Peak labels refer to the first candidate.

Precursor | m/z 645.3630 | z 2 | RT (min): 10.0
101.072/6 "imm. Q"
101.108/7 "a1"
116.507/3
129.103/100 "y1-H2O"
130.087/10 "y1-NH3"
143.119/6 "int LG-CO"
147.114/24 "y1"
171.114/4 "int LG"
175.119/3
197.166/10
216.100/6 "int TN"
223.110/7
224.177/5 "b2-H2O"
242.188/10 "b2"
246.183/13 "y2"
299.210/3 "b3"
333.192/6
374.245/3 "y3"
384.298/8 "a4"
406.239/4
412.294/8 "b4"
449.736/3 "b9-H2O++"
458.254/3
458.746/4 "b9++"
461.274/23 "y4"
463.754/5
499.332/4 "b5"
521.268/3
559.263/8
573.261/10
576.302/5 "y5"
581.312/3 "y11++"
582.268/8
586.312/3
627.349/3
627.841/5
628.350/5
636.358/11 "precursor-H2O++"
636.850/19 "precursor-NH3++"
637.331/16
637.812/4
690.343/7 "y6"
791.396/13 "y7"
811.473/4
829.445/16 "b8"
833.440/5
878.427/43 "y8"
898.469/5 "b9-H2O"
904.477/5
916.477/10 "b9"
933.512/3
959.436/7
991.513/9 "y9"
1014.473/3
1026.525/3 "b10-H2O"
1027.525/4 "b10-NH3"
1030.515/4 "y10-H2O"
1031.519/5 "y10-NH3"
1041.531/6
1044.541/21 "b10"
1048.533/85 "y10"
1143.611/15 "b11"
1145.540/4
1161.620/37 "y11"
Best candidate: KLGLSTNDSQVK, near certain, 99%
Formula: C54H96N16O20; Precursor error: +9.9 ppm; Cleavages seen: 11 of 11; Order taken from the database: none

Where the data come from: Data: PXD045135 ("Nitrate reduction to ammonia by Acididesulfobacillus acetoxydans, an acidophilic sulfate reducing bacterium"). The sample analysed here came from Acididesulfobacillus acetoxydans. Sample conditions: strain: DSM 29876; material: cells; medium: anoxic basal medium with glycerol and yeast extract; time: mid-exponential phase; treatment: sulfate as electron acceptor (20 mM sulfate). Digestion: trypsin. The spectra come from Orbitrap Exploris 480, and fragmentation was by HCD.